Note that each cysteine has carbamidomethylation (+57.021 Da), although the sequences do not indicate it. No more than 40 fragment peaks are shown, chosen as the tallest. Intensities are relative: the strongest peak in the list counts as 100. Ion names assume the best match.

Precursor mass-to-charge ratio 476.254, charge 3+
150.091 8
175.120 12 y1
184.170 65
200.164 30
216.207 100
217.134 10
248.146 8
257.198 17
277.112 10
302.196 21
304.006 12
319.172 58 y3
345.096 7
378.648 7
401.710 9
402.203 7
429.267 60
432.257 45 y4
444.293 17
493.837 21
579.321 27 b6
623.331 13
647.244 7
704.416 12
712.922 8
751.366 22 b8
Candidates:
- GLHITGDGPFLGSR	0.90
Bond coverage: 5 of 13
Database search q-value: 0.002
Measured neutral mass: 1425.740 Da

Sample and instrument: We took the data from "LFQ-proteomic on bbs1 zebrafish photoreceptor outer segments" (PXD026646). The sample derives from Danio rerio. Recorded for this sample: material: photoreceptor outer segments (retina); genotype: bbs1 knockout; time: adult, 5 months; extract: sucrose gradient enriched outer segments. Proteolysis was carried out with trypsin. MS instrument: Q Exactive HF | fragmentation: HCD.